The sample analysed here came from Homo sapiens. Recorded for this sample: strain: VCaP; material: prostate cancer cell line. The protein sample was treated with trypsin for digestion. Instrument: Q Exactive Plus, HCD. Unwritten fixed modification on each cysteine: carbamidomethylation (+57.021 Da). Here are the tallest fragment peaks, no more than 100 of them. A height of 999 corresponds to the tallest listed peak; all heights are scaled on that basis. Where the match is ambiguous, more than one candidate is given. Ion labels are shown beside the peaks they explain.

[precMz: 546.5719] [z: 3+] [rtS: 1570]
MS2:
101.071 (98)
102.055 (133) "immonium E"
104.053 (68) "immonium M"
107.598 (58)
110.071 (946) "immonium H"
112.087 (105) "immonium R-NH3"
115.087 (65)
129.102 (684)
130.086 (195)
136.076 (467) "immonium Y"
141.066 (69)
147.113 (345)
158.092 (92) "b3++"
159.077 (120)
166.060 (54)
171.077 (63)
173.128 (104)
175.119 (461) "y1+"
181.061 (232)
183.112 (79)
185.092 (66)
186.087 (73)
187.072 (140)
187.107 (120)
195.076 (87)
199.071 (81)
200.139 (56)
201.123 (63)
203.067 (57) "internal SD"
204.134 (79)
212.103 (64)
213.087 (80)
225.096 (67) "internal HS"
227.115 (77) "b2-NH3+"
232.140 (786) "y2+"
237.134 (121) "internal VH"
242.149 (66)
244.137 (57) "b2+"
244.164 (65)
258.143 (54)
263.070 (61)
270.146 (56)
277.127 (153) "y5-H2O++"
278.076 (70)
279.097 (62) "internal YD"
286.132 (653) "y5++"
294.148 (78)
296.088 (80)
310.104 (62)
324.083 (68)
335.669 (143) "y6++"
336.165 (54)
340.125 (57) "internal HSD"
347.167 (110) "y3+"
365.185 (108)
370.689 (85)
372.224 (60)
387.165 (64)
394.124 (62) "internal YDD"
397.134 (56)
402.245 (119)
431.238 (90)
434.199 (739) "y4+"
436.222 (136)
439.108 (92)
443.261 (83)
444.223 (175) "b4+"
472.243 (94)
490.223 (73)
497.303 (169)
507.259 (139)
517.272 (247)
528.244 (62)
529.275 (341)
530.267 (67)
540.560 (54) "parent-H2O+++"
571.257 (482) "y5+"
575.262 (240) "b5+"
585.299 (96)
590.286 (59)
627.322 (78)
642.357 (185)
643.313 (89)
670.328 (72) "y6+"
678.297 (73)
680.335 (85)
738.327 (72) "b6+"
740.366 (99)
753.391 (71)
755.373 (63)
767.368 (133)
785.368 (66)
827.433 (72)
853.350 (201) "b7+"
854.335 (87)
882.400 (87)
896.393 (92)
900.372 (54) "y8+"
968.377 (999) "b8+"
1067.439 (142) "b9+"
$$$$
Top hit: SRAEMYDDVHSDGR
Probability: 0.99
Alternative assignments: none in contention
PTMs: none; Calculated mass: 1636.6900 Da; Precursor error: +2.4 ppm; Cleavages seen: 12 of 13; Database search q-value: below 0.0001; Taxon: Homo sapiens; Order not shown by the fragments: S1-R2